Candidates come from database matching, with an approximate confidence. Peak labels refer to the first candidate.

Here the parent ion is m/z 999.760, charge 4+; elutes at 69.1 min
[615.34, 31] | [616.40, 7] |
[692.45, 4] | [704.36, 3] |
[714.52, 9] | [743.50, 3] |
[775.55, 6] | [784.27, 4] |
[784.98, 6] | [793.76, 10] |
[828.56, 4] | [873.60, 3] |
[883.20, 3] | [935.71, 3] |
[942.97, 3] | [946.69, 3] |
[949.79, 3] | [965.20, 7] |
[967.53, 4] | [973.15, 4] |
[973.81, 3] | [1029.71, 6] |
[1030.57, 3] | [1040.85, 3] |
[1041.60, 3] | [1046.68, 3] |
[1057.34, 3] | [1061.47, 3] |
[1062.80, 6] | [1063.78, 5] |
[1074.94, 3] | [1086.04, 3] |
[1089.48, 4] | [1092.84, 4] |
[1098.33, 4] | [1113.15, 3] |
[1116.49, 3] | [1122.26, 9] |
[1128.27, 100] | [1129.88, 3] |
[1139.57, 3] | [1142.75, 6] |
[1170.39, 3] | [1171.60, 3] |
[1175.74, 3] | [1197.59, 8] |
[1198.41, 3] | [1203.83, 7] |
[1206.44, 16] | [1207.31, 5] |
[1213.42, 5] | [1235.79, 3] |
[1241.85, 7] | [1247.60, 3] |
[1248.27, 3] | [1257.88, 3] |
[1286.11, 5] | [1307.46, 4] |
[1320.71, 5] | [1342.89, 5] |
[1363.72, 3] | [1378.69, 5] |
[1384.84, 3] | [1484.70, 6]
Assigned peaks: 615.34 (y5), 714.52 (y6), 793.76 (b16^2), 828.56 (y7), 873.60 (b9), 1029.71 (y9), 1030.57 (y9 iso1), 1128.27 (b32^3), 1142.75 (y10), 1206.44 (y21^2), 1307.46 (y23^2), 1342.89 (y24^2)
Best hit: SQIHAPAPAPNDLATTPESVQLQDSWVLNSNVPLETR
Confidence: probable
Modified residues: none | Elemental formula: C174H275N49O59 | Calculated mass: 3995.0025 Da | Bonds covered: 9 of 36 | Precursor neutral mass: 3995.011 Da | Stretches of unproven order: S1-A9, P10-L13, P17-V27, N29-S30, P33-R37

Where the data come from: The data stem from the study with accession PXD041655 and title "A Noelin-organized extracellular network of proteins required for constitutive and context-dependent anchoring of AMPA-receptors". The study covers Mus musculus and Rattus norvegicus. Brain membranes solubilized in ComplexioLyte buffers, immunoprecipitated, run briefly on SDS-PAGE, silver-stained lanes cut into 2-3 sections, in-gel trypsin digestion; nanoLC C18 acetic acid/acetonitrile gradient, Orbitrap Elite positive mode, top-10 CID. Recorded for this sample: method: Orbitrap Elite, nanoLC-MS/MS, CID top-10, positive; genotype: Noelin-1 knockout; treatment: affinity purification with anti-Noelin-1 antibody (commercial). Digested with trypsin. Fragmentation: CID. The fragment scans are low resolution (about ±0.5 m/z).